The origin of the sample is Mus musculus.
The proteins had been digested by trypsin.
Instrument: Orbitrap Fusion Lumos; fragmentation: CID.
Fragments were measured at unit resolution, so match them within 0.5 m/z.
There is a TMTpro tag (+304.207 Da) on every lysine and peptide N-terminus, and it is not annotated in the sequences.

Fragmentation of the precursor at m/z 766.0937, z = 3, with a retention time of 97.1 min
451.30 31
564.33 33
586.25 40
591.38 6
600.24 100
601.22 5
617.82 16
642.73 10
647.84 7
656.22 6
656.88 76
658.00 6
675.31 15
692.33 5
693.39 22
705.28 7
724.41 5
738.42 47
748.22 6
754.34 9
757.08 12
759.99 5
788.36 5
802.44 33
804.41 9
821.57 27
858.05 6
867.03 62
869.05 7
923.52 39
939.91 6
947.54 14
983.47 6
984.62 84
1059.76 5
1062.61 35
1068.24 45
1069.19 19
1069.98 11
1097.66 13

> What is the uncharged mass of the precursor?
It is 2295.259 Da, since (m/z − 1.00728) × 3 gives that value.

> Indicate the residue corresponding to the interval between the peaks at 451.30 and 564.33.
The gap is 113.03, which matches leucine or isoleucine (L/I), residue mass 113.08.

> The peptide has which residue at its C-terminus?
K (lysine).

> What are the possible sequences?
LASEIEDHIYQELK [secure]

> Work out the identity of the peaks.
b8++: 600.24
y5: 984.62
b9++: 656.88
b12++: 867.03
b10++: 738.42
b13++: 923.52
b7: 1062.61
b11++: 802.44
y2: 564.33
y1: 451.30
y4: 821.57
y3: 693.39
y7++: 617.82
y8++: 675.31
b6: 947.54
y6: 1097.66
y4-NH3: 804.41
b4: 705.28
b9-H2O++: 647.84
y13++: 939.91
b12-H2O++: 858.05
b8-H2O++: 591.38

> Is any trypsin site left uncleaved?
There are none.

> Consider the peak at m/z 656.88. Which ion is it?
The peak at m/z 656.88 is the ion b9++, which here means the first 9 residues (LASEIEDHI), charge 2+.